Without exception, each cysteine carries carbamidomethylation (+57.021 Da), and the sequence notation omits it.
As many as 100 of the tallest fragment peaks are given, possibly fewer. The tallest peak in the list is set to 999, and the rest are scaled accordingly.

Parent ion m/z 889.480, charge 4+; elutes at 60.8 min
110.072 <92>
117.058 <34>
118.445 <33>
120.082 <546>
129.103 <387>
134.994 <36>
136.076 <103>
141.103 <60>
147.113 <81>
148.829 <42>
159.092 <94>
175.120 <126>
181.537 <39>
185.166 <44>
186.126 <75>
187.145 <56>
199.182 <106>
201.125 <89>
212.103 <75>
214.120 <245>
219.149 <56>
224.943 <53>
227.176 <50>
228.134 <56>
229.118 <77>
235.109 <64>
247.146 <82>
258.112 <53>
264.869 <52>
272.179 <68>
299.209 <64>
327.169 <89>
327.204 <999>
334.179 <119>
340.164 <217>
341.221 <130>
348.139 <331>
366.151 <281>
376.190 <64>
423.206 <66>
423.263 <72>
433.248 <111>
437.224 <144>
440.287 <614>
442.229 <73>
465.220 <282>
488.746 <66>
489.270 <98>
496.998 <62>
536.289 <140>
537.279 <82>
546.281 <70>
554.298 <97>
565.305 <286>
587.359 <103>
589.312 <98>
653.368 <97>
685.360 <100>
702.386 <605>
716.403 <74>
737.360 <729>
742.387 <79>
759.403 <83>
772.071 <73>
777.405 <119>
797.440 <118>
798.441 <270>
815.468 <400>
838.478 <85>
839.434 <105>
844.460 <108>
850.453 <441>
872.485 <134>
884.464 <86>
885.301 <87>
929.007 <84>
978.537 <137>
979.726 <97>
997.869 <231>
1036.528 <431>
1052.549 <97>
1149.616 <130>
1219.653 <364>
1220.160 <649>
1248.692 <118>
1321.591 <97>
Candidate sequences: {"MSFVVPNQTLPQLNIMKHEVVIWLGDLNYR": "very likely"}
Modifications: none; Formula: C163H256N42O43S2; Calculated monoisotopic mass: 3553.8578 Da; Bonds covered: 11 of 29; Organism: Homo sapiens; Measured neutral mass: 3553.891 Da; Order not shown by the fragments: M1-F3, P6-L10, P11-V20, G25-D26, L27-Y29
Annotation:
110.07  immonium H
120.08  immonium F
136.08  immonium Y
159.09  immonium W
175.12  y_1
334.18  int(SFV)
340.16  int(PNQ)
341.22  int(LNI)
348.14  b_3-H2O
366.15  b_3
433.25  int(SFVV)
437.22  a_4
465.22  b_4
546.28  b_5-H2O
554.30  int(PNQTL)
565.31  y_4
737.36  y_6
798.44  y_13-H2O²⁺
850.45  y_7
997.87  y_25³⁺
1036.53  y_8
1149.62  y_9
1219.65  y_20²⁺
1220.16  y_20²⁺+i
1248.69  y_10

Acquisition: Biological source: Homo sapiens. Cleavage enzyme: trypsin. Peptides were fragmented with HCD.